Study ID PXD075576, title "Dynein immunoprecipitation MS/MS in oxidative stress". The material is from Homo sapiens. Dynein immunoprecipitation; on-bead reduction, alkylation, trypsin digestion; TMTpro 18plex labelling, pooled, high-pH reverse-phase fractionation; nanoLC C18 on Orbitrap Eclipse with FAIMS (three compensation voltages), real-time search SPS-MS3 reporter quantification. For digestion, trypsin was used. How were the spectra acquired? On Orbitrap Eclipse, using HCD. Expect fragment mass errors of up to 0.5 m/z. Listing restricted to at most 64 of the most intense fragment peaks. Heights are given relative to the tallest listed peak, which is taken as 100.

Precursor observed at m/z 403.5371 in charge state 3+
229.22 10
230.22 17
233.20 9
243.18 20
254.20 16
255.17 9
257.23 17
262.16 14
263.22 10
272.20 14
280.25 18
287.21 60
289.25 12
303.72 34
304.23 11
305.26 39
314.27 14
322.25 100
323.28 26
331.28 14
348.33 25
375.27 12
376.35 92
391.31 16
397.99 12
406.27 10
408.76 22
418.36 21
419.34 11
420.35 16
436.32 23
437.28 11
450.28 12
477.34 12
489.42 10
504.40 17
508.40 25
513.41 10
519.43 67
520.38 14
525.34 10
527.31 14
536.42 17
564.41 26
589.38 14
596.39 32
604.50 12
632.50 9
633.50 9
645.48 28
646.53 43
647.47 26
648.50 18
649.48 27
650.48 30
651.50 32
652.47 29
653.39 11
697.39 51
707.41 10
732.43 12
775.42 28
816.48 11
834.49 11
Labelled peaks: 322.25 -> y2, 508.40 -> y4, 645.48 -> y5, 732.43 -> y6, 420.35 -> b1, 477.34 -> b2, 564.41 -> b3, 536.42 -> a3
Putative peptide: [TMTpro]-DGSHADFR
How sure: high
Mods: a TMTpro tag on the N-terminus; Elemental formula: C45[13C]7H78N14[15N]2O17; Calculated monoisotopic mass: 1207.5906 Da; Mass error: -1.0 ppm; Protein's organism: Homo sapiens; Measured neutral mass: 1207.589 Da; Residues the ladder does not order: A5-D6, F7-R8